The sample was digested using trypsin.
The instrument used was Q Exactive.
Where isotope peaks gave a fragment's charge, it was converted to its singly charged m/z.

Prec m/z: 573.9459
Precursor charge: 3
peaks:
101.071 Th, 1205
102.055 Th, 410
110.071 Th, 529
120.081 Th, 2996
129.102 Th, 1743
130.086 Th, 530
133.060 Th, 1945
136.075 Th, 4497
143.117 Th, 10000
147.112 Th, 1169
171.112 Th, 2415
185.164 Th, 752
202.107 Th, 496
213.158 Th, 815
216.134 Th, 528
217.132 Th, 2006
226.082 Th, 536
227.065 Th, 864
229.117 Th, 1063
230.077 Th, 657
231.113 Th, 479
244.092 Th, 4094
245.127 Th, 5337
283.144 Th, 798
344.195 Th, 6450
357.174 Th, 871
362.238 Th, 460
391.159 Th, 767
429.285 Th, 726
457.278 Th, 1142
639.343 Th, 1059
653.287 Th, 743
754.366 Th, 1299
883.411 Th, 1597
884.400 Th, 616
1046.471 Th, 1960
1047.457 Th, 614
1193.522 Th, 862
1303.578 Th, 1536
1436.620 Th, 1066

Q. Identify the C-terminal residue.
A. Lysine, symbol K.

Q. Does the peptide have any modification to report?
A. Modifications to report: none.

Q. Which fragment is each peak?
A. 147.112 y1 +K, 362.238 y3 +SK, 639.343 y5 +YN, 754.366 y6 +D, 883.411 y7 +E, 1046.471 y8 +Y, 1436.620 y11 +DQF, 171.112 b2 +GL, 129.102 y1-H2O, 130.086 y1-NH3, 1303.578 y10-H2O, 143.117 a2, 216.134 int SK, 229.117 int ID, 244.092 int DQ, 357.174 int IDQ, 391.159 int DQF, 101.071 imm. Q, 102.055 imm. E, 120.081 imm. F, 136.075 imm. Y

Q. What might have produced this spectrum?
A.
#1 GLIDQFYEDYNSKK - 0.99

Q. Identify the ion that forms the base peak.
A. Peak at m/z 143.117, assigned a2: the first 2 residues (GL), charge 1+, minus CO.

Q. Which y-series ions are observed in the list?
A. y1, y3, y5, y6, y7, y8 and y11.

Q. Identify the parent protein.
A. Clathrin light chain (DASC09_015600, A0AAV5QIM8, Saccharomycopsis crataegensis), residues 126 to 139.